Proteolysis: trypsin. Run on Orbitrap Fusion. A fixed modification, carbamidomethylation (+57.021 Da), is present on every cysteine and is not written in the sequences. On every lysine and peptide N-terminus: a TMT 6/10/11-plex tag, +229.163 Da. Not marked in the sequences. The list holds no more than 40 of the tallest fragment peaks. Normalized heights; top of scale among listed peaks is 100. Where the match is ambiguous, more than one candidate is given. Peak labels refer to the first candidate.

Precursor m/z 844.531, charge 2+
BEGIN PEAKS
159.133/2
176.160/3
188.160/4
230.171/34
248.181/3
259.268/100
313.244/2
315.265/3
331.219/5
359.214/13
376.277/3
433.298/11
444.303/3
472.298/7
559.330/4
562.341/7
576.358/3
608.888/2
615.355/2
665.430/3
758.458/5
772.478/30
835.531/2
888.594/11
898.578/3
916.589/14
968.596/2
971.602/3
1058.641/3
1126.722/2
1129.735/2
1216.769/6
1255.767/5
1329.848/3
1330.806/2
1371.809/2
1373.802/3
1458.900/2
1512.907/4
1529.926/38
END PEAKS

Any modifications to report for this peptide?
No modification to report.

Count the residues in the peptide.
9 residues.

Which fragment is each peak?
376.277 y_1 +K; 433.298 y_2 +G; 562.341 y_3 +E; 772.478 y_5 +PI; 1129.735 y_6 +K; 1216.769 y_7 +S; 608.888 y_7 2+; 1329.848 y_8 +I; 665.430 y_8 2+; 359.214 b_1 +E; 472.298 b_2 +I; 559.330 b_3 +S; 916.589 b_4 +K; 1126.722 b_6 +PI; 1255.767 b_7 +E; 898.578 b_4-H2O; 331.219 a_1; 444.303 a_2; 888.594 a_4; 835.531 prec-H2O 2+; 230.171 cleaved tag

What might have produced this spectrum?
EISKPIEGK
Probability: 0.99